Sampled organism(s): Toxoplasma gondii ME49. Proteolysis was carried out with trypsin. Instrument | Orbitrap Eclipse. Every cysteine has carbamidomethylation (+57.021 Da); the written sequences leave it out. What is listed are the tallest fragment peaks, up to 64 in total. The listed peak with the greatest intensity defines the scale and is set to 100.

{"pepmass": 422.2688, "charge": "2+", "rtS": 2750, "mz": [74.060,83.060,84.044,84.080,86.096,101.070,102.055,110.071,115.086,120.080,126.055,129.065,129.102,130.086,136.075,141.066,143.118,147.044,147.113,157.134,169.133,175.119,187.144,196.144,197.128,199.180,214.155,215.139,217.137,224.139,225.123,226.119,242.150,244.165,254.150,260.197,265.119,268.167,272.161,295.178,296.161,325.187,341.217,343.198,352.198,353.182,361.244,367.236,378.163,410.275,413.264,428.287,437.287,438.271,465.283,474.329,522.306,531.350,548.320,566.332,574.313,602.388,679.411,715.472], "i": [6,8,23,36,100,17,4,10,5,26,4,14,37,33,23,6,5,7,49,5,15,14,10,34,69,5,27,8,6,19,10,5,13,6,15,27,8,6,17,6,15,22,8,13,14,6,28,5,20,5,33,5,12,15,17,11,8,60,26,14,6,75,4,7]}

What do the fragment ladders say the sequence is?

Precursor m/z = 422.2688, charge = 2+, neutral mass = 842.523 Da.

We read the y series from the C-terminus, starting from water plus a proton (19.018):
y1 147.113: +128.095 = K
y2 260.197: +113.084 = L/I
y3 361.244: +101.047 = T
y4 474.329: +113.085 = L/I
y5 531.350: +57.021 = G
y6 602.388: +71.038 = A
y7 715.472: +113.084 = L/I
Between the last y ion and the whole peptide (MH+): 128.06 = Q

Assigned peptide QLAGLTLK, theoretical mass 842.523 Da. These steps cannot tell L from I.

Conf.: near certain
Annotation:
74.060 → imm T
84.044 → imm Q-NH3
84.080 → imm K-NH3
86.096 → imm L/I
101.070 → a1
129.065 → internal-AG
129.102 → y1-H2O
130.086 → y1-NH3
147.113 → y1
187.144 → internal-LT-CO
197.128 → internal-LT-H2O
214.155 → a2
215.139 → internal-LT
224.139 → b2-H2O
225.123 → b2-NH3
242.150 → b2
254.150 → internal-GLT-H2O
260.197 → y2
272.161 → internal-GLT
295.178 → b3-H2O
296.161 → b3-NH3
343.198 → internal-AGLT
352.198 → b4-H2O
353.182 → b4-NH3
361.244 → y3
413.264 → precursor-H2O++
465.283 → b5-H2O
474.329 → y4
531.350 → y5
566.332 → b6-H2O
602.388 → y6
679.411 → b7-H2O
715.472 → y7